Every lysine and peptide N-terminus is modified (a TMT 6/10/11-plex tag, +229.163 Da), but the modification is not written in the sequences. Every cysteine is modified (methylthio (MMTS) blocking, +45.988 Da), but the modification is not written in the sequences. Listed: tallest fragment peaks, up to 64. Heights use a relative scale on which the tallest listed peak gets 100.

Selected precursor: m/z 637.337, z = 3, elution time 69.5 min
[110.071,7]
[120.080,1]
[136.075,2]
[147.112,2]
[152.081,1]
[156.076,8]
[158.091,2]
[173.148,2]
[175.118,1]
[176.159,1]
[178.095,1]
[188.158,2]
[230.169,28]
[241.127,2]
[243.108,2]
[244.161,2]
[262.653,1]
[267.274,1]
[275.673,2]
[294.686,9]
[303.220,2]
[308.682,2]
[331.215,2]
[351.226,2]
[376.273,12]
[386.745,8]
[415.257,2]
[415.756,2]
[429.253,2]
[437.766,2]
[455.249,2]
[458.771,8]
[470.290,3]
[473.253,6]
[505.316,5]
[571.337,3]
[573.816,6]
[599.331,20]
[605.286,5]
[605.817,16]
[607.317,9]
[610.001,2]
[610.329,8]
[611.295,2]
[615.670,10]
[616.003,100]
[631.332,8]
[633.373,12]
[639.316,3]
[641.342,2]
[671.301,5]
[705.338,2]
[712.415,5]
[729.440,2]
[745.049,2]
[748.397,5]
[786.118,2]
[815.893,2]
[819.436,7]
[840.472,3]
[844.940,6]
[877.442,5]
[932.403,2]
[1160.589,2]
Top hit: TRELQSM[+15.9949]ADQEK - near certain, 99%
Mods: oxidation on M7 | Calculated mass: 1908.9981 Da | Matched intensity: 57% | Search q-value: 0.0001
Assignments: 230.169 -> whole tag, 244.161 -> b2^2, 303.220 -> a1, 308.682 -> b3^2, 331.215 -> b1, 376.273 -> y1, 429.253 -> b5^2, 470.290 -> b2-17, 505.316 -> y2, 599.331 -> b3-17, 616.003 -> parent-64^3, 631.332 -> parent-18^3, 633.373 -> y3, 639.316 -> b9^2, 712.415 -> b4-17, 729.440 -> b4, 748.397 -> y4, 819.436 -> y5, 840.472 -> b5-17

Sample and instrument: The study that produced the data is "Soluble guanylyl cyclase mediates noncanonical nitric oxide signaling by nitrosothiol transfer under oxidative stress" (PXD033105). Species in the dataset: Mus musculus and Rattus norvegicus. Peptides were produced with trypsin as the protease. MS instrument: Q Exactive HF.